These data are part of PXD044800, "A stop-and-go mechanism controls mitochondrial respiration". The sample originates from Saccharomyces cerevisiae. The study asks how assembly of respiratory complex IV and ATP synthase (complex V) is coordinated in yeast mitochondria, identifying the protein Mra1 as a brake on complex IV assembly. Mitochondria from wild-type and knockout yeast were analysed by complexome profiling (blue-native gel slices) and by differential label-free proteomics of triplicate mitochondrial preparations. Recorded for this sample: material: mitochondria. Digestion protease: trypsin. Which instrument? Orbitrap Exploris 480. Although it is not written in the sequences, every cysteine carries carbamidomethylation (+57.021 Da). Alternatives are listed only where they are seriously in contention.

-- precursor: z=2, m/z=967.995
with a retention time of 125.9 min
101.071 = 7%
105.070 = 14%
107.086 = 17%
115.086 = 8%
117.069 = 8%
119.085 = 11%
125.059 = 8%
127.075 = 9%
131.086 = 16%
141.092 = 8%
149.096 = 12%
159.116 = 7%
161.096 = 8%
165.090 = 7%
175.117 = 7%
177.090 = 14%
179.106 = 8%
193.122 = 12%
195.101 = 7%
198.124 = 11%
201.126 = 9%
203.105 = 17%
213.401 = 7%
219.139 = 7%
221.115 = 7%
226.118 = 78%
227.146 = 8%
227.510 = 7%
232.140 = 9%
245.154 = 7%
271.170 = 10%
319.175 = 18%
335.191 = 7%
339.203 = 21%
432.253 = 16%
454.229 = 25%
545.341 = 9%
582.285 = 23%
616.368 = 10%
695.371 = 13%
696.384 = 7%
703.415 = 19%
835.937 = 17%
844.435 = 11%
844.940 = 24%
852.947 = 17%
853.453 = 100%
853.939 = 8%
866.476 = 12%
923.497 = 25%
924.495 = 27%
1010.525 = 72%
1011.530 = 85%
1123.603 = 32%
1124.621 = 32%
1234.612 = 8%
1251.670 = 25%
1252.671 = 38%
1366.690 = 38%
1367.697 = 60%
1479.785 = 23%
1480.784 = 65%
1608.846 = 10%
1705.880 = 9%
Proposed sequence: TEPQLDQISGYSALLSGR
Estimated probability: 99%
PTMs: none
Elemental formula: C83H135N23O30
Calculated monoisotopic mass: 1933.9745 Da
Share of listed intensity explained: 52%
Bonds covered: 15 of 17
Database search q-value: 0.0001
Source protein: Acyl-coenzyme A oxidase (POX1, P13711)
Organism: Saccharomyces cerevisiae
Observed mass: 1933.975 Da
Residues whose order the peaks leave open: T1-E2, P3-Q4
Annotation: 101.07 [Imm-Q]; 175.12 [y1]; 203.11 [a2]; 232.14 [y2]; 319.18 [y3]; 339.20 [int. PQL]; 432.25 [y4]; 454.23 [int. PQLD]; 545.34 [y5]; 582.29 [int. PQLDQ]; 616.37 [y6]; 695.37 [int. PQLDQI]; 703.42 [y7]; 844.44 [y16-NH3(2+)]; 852.95 [y16(2+)]; 866.48 [y8]; 923.50 [y9]; 924.50 [y9 isotope]; 1010.53 [y10]; 1011.53 [y10 isotope]; 1123.60 [y11]; 1251.67 [y12]; 1252.67 [y12 isotope]; 1366.69 [y13]; 1367.70 [y13 isotope]; 1479.79 [y14]